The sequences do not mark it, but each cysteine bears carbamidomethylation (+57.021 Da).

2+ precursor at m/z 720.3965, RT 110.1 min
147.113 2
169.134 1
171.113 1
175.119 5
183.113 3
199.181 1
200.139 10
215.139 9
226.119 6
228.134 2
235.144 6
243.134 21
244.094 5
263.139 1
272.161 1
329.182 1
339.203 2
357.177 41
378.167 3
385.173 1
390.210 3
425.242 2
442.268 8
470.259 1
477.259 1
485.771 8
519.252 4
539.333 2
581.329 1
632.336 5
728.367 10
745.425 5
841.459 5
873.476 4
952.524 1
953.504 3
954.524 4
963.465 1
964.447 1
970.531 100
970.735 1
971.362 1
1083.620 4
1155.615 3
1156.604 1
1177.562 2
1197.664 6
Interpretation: IENIPQILEQSR
Est. probability: 99%
Modified residues: none
Chemical formula: C62H106N18O21
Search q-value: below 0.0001
Marked peaks:
y1	175.119
int(NI-CO)	200.139
a2	215.139
int(PQ)	226.119
int(NI)	228.134
b2	243.134
int(EN)	244.094
a3	329.182
int(IPQ)	339.203
b3	357.177
y3	390.210
a4	442.268
b4	470.259
y8-NH3(2+)	477.259
y8(2+)	485.771
y4	519.252
int(PQILE)	581.329
y5	632.336
y6	745.425
y7	873.476
y8-H2O	952.524
y8-NH3	953.504
y8	970.531
y9	1083.620
y10	1197.664

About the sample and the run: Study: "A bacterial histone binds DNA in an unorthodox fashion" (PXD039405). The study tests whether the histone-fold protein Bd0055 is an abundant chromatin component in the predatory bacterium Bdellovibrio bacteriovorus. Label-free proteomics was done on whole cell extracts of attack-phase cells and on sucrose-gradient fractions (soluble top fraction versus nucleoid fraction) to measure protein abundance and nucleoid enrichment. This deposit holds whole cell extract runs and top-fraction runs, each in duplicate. Sample conditions: organism: Bdellovibrio bacteriovorus; material: cells; extract: whole cell extract; method: Q Exactive, HCD, 120 min gradient. Digestion of the proteins employed trypsin. The method of fragmentation was HCD.